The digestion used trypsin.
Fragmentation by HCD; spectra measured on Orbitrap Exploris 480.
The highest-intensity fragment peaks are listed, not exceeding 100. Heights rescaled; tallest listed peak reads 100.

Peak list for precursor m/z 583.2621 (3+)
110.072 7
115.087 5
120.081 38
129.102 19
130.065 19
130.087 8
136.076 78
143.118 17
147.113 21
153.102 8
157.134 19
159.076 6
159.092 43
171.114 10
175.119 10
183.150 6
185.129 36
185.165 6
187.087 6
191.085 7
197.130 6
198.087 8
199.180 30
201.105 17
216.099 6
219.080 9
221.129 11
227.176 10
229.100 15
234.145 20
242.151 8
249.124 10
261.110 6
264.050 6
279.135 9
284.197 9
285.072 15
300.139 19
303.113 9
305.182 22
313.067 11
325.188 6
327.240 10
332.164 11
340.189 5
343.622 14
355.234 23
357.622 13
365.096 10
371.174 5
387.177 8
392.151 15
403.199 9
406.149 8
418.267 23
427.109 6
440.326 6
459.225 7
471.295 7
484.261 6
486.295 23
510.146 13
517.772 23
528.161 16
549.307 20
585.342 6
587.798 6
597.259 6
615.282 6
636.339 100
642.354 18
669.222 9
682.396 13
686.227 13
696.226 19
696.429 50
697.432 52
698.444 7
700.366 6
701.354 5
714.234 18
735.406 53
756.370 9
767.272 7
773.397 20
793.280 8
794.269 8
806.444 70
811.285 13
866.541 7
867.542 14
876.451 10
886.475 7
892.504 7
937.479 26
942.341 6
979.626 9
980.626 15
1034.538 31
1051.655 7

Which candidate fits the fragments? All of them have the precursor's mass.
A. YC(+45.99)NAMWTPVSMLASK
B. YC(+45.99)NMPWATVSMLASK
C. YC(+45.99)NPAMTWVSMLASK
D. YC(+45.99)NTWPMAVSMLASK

D, namely YC(+45.99)NTWPMAVSMLASK.

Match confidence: confident, 99%
Assignments: y_1 (147.113); y_2 (234.145); y_3 (305.182); y_4 (418.267); y_5 (549.307); y_6 (636.339); y_7 (735.406); y_8 (806.444); y_9 (937.479); y_10 (1034.538); y_10++ (517.772); b_2 (313.067); b_3 (427.109); b_4 (528.161); b_5 (714.234); b_6 (811.285); y_1-H2O (129.102); y_1-NH3 (130.087); b_4-H2O (510.146); b_5-H2O (696.226); b_6-H2O (793.280); b_6-NH3 (794.269); a_2 (285.072); int AV-CO (143.118); int AS (159.076); int AV (171.114); int SM-CO (191.085); int NT-H2O (198.087); int PM-CO (201.105); int NT (216.099); int SM (219.080); int PM (229.100); int C(+45.99)N (264.050); int PMA (300.139); int SML (332.164); int C(+45.99)NT (365.096); int SMLA (403.199); Imm-Y (136.076); Imm-W (159.092)
Likely co-fragmented peptide: IALGIPLPEIK/2 at m/z 582.38, with b_2 (185.129); b_4 (355.234); y_4 (486.295); y_6 (696.429); y_9 (979.626)